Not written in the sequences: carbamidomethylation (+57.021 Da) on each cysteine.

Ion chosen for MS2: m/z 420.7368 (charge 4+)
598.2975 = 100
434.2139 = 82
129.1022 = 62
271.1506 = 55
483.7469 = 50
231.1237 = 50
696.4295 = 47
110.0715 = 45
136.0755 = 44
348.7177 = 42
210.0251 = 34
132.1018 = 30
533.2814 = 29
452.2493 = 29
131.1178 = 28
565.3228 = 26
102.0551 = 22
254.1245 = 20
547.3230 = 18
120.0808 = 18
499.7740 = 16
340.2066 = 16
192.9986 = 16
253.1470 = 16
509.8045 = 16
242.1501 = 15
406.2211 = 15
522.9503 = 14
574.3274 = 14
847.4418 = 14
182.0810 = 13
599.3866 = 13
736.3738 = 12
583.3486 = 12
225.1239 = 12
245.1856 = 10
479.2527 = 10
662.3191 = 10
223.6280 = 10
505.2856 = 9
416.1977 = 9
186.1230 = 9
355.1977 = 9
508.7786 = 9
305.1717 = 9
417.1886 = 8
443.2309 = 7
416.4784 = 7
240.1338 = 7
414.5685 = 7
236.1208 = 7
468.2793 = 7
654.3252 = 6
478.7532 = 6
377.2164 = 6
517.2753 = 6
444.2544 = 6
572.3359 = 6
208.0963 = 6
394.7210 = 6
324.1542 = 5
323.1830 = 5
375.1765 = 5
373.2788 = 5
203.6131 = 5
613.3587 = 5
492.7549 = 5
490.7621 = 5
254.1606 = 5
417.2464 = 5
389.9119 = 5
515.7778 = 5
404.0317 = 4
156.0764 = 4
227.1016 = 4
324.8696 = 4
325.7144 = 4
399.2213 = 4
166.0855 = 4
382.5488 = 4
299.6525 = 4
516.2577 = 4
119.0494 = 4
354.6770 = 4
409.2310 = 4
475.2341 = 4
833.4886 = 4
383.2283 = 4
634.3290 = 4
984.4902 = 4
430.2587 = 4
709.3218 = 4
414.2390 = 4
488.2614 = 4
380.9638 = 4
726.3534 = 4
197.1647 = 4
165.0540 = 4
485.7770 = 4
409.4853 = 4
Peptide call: NRYVEGKHPPEKLL
Probability correct: 0.99
Mods: none
Error: +1.5 ppm
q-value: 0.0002
Source protein: Heat shock 70 kDa protein 12A (HSPA12A, O43301)
Species: Homo sapiens
Order taken from the database: N1-R2, G6-K7, P9-E11
Annotated peaks: 434.2139 is b3 | 271.1506 is b2 | 483.7469 is b8-H2O^2 | 696.4295 is y6 | 110.0715 is imm(H) | 136.0755 is imm(Y) | 348.7177 is y6^2 | 132.1018 is y1 | 533.2814 is b4 | 452.2493 is internal PPEK | 565.3228 is y10-H2O^2 | 102.0551 is imm(E) | 254.1245 is b2-NH3 | 340.2066 is y9^3 | 509.8045 is y9^2 | 406.2211 is a3 | 574.3274 is y10^2 | 847.4418 is b7 | 245.1856 is y2 | 479.2527 is b12^3 | 662.3191 is b5 | 505.2856 is a4 | 416.1977 is b3-H2O | 186.1230 is internal GK | 355.1977 is internal PEK | 417.1886 is b3-NH3 | 416.4784 is precursor-NH3^4 | 468.2793 is internal PEKL | 654.3252 is b11^2 | 324.1542 is internal PPE | 323.1830 is internal GKH | 373.2788 is y3 | 492.7549 is b8^2 | 417.2464 is y7^2 | 227.1016 is internal PE | 516.2577 is b4-NH3 | 833.4886 is y7 | 634.3290 is a5 | 984.4902 is b8

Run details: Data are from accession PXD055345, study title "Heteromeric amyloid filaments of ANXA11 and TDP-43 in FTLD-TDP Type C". Sample from Homo sapiens. The sample: material: prefrontal cortex, sarkosyl-insoluble filament extract; clinical group: FTLD-TDP type C; extract: sarkosyl-insoluble, chymotrypsin digest; fraction: 3. Proteins were digested with chymotrypsin. Run on Q Exactive Plus, fragmented with HCD.